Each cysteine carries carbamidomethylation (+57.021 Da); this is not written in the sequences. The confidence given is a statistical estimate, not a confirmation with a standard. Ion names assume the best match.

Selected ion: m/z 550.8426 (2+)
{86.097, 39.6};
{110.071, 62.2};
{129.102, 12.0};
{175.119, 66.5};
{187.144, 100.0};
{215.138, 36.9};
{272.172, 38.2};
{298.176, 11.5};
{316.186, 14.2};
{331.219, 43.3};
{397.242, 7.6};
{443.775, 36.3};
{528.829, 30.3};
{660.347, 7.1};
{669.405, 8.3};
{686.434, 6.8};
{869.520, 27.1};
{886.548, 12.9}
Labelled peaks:
187.144 → a2
175.119 → y1
331.219 → y2
86.097 → L/I immonium
215.138 → b2
443.775 → y7(2+)
869.520 → y7-NH3
316.186 → b3
886.548 → y7
298.176 → b3-H2O
669.405 → y5-NH3
397.242 → b4-H2O
686.434 → y5
Suggested sequence: TITVLIERR
Confidence: very high, 99%
Mods: none | Elemental formula: C48H89N15O14 | Calculated monoisotopic mass: 1099.6713 Da | Share of listed intensity explained: 73% | Backbone bonds with an ion: 5 of 8 | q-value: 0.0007 | Neutral mass: 1099.671 Da

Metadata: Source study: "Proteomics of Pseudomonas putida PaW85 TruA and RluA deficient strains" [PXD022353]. Origin (species): Pseudomonas putida KT2440. Digestion protease: trypsin. The data come from LTQ Orbitrap XL.